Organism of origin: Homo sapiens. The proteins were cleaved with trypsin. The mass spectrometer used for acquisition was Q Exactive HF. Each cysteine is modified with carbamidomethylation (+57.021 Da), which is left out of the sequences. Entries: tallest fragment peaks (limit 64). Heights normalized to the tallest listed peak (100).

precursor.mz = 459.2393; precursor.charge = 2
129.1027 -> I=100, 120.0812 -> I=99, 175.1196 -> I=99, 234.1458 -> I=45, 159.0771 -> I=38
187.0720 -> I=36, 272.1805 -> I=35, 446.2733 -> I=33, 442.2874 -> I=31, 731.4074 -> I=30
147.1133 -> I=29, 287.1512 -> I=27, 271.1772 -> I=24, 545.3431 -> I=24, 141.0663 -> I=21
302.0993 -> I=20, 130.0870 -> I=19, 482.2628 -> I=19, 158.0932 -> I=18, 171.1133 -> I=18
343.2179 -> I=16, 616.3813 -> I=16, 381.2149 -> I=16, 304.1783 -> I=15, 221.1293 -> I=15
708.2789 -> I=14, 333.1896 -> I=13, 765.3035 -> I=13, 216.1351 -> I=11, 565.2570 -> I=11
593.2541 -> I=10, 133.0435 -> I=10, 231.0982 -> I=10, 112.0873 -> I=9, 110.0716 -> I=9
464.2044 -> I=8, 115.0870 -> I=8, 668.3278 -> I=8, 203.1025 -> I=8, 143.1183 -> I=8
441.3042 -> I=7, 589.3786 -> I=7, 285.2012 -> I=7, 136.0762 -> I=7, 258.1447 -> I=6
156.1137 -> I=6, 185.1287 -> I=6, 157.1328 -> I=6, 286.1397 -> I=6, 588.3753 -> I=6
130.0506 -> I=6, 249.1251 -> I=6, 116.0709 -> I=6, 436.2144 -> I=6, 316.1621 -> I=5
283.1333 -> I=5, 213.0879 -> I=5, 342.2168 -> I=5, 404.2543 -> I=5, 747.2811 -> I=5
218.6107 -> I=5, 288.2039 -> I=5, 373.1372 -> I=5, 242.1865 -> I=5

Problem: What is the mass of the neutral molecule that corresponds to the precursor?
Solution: 916.464 Da = 2 × (m/z − 1.00728).

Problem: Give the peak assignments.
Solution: 175.1196 -> y1 +R | 333.1896 -> y3 +SA | 446.2733 -> y4 +I | 545.3431 -> y5 +V | 616.3813 -> y6 +A | 731.4074 -> y7 +D | 187.0720 -> b2 +GE | 302.0993 -> b3 +D | 373.1372 -> b4 +A | 158.0932 -> y1-NH3 | 316.1621 -> y3-NH3 | 159.0771 -> a2 | 286.1397 -> int(DAV) | 112.0873 -> immonium R-NH3

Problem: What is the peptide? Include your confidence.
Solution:
#1 GEDAVISAR: 0.99